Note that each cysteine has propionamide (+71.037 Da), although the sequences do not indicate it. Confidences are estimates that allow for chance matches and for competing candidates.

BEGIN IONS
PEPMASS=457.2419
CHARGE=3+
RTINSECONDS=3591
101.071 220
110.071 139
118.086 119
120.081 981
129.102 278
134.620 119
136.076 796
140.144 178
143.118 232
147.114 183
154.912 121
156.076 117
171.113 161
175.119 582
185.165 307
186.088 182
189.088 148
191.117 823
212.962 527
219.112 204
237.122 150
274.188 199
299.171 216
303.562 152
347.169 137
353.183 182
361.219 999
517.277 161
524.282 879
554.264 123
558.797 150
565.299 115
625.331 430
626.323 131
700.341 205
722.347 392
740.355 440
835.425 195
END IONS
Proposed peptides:
1) AFQGLLDTYSVR: 0.99
Mods: none | Molecular formula: C62H96N16O19 | Bond coverage: 9 of 11 | Measured neutral mass: 1368.704 Da | Stretches of unproven order: A1-F2, G4-L5
Annotation: 101.071 (immonium Q), 120.081 (immonium F), 136.076 (immonium Y), 143.118 (int GL-CO), 171.113 (int GL), 175.119 (y1), 186.088 (int QG), 191.117 (a2), 219.112 (b2), 274.188 (y2), 299.171 (int QGL), 347.169 (b3), 361.219 (y3), 517.277 (b5), 524.282 (y4), 625.331 (y5), 722.347 (y6-H2O), 740.355 (y6), 835.425 (y7-H2O)

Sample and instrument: The sample was taken from Bos taurus. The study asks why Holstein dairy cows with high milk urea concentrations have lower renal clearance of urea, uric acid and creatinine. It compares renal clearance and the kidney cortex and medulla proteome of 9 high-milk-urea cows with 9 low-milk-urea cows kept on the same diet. Recorded for this sample: strain: German Holstein; material: kidney cortex and medulla; medium: total mixed ration, 15% crude protein. The protease used was trypsin. Spectra were acquired on Q Exactive HF.